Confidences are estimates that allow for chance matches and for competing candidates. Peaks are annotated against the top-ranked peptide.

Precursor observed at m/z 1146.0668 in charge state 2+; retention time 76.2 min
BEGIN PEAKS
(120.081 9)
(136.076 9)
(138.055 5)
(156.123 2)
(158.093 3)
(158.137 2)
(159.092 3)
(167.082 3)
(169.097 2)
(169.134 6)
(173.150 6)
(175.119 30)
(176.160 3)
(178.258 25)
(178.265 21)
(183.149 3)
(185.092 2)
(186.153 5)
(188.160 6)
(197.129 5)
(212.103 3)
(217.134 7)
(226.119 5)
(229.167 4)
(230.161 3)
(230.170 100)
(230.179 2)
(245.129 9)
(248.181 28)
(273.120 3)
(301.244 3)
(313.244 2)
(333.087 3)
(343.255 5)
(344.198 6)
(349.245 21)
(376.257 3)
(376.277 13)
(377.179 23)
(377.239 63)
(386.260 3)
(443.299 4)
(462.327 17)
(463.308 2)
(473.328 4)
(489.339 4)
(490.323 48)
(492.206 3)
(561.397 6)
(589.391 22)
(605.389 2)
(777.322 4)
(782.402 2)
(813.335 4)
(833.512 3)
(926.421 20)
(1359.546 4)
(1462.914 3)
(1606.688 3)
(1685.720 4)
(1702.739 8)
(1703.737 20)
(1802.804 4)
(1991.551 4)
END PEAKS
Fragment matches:
230.17	whole tag
377.24	b1
490.32	b2
175.12	y1
377.18	y3
589.39	b3
349.25	a1
926.42	y8
462.33	a2
120.08	imm. F
245.13	int. PF
136.08	imm. Y
1702.74	y15
217.13	int. PF-CO
169.13	int. VP-CO
344.20	int. VPF
561.40	a3
197.13	int. VP
813.34	y7
1685.72	y15-NH3
1359.55	y12
833.51	b5
333.09	int. C(cam)GD
492.21	y4
273.12	y2-NH3
158.09	y1-NH3
Leading candidate: (tmt)-FIVPFVTC(cam)GDLSAYDSDR [confident, 99%]
Elemental formula: C100[13C]4H156N23[15N]O32S; Theoretical neutral mass: 2290.1143 Da; Backbone bonds with an ion: 10 of 17; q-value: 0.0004; Precursor neutral mass: 2290.119 Da; Stretches of unproven order: P4-F5, T7-D10, S12-Y14, S16-D17

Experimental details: Source species: Cricetulus griseus. The sample: tmt channels: CHO-K1-IgG cells, CHL-YN-IgG cells, lung tissue (triplicates); fraction: 24. The digesting enzyme was trypsin. The fragmentation method was HCD, and the measurements were made on Orbitrap Fusion Lumos.